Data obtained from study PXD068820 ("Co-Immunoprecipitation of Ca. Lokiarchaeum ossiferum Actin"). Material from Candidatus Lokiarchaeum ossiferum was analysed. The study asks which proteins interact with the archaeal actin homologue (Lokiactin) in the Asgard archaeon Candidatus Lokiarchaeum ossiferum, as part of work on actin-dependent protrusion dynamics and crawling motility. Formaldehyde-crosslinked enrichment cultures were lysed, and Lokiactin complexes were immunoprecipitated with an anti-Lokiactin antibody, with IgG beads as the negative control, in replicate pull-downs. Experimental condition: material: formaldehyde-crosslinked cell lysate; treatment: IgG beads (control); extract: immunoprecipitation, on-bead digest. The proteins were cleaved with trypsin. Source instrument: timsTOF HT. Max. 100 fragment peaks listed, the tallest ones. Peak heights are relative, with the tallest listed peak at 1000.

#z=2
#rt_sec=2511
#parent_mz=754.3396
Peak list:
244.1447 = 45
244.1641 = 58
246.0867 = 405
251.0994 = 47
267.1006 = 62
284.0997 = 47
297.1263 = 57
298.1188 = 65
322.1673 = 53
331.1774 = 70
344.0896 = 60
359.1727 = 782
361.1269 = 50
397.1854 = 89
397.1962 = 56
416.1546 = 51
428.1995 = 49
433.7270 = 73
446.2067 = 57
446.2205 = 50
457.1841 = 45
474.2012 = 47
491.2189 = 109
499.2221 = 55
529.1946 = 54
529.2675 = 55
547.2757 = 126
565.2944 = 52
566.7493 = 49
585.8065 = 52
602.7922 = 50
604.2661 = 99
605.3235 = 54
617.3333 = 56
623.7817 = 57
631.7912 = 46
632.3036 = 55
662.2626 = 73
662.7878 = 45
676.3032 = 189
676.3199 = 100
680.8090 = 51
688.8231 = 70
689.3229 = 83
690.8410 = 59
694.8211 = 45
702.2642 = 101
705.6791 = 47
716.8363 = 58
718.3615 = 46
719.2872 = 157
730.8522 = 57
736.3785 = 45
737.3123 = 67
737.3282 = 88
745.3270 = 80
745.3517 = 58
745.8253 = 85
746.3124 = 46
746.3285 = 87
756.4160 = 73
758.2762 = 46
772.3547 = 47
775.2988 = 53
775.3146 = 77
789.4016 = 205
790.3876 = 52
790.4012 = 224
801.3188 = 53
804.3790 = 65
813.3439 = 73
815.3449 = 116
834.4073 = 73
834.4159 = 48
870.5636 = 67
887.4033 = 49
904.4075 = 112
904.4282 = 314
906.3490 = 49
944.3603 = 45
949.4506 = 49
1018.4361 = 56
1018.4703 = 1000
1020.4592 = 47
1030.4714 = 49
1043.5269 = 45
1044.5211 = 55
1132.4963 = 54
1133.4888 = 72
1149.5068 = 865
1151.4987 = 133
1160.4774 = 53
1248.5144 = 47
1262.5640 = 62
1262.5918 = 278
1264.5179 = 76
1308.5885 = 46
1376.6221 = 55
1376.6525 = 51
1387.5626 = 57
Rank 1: MNLMNDIETSDPK
Estimated probability: 0.99
PTMs: none
Molecular formula: C61H102N16O24S2
Bond coverage: 11 of 12
Species: Candidatus Lokiarchaeum
Order not fixed by the main ion series: P12-K13
Ion assignments: 244.1641 (y2) | 246.0867 (b2) | 331.1774 (a3) | 359.1727 (b3) | 446.2205 (y4) | 474.2012 (internal-LMND) | 529.2675 (y5-H2O) | 547.2757 (y5) | 566.7493 (y10-NH3++) | 604.2661 (b5) | 631.7912 (y11++) | 676.3199 (y6) | 688.8231 (y12++) | 689.3229 (y12++ isotope) | 702.2642 (b6-NH3) | 719.2872 (b6) | 745.3270 (precursor-H2O++) | 745.8253 (precursor-NH3++) | 746.3285 (precursor-NH3++ isotope) | 789.4016 (y7) | 815.3449 (b7-NH3) | 887.4033 (y8-NH3) | 904.4282 (y8) | 1018.4703 (y9) | 1132.4963 (y10-NH3) | 1149.5068 (b10) | 1262.5918 (y11) | 1264.5179 (b11) | 1376.6221 (y12)